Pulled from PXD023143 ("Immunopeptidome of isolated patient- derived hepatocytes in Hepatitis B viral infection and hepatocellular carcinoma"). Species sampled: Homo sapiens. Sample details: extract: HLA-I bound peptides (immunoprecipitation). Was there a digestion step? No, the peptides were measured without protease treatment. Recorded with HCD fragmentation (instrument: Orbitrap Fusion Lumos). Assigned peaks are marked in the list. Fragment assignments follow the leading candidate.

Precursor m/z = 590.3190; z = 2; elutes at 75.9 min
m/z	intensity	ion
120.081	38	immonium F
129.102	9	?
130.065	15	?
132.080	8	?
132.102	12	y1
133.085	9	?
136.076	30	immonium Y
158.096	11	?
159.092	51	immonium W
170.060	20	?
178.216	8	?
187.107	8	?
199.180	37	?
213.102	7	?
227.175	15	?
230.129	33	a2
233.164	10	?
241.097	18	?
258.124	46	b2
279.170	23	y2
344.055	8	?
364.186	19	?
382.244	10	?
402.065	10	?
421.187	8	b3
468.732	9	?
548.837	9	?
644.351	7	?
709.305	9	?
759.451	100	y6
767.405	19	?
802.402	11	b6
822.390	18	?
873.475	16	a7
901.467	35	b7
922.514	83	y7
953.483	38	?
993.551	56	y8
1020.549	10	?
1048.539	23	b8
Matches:
* WAYPRQVFI 99%
Modified residues: none
Elemental formula: C59H82N14O12
Theoretical neutral mass: 1178.6237 Da
Backbone bonds with an ion: 6 of 8
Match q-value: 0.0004
Source protein: Inhibitor of Bruton tyrosine kinase (IBTK, Q9P2D0)
Residues: 432-440
Organism: Homo sapiens
Measured neutral mass: 1178.623 Da
Order taken from the database: P4-Q6